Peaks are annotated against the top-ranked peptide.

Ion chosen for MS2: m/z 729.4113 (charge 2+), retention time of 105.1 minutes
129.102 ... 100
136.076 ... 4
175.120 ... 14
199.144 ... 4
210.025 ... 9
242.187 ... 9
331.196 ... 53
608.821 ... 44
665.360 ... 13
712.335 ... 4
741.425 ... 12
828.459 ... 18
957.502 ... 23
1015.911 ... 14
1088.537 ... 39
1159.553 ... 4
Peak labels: 175.120 (y1 +R), 741.425 (y7), 828.459 (y8 +S), 957.502 (y9 +E), 1088.537 (y10 +M), 608.821 (y11^2 +K), 665.360 (y12^2 +L), 242.187 (b2 +KL)
Proposed peptides: {"KLKMESPIGELGR": "50%", "KLKMESPLGELGR": "50%"}

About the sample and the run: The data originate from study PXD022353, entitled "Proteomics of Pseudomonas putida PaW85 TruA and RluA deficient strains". Taxonomy: Pseudomonas putida KT2440. The sample: strain: PaW85 (KT2440 isogenic); material: whole cells; genotype: wild type; medium: M9 glucose + casamino acids; time: mid-log phase. Proteolysis: trypsin. Instrument used: LTQ Orbitrap XL.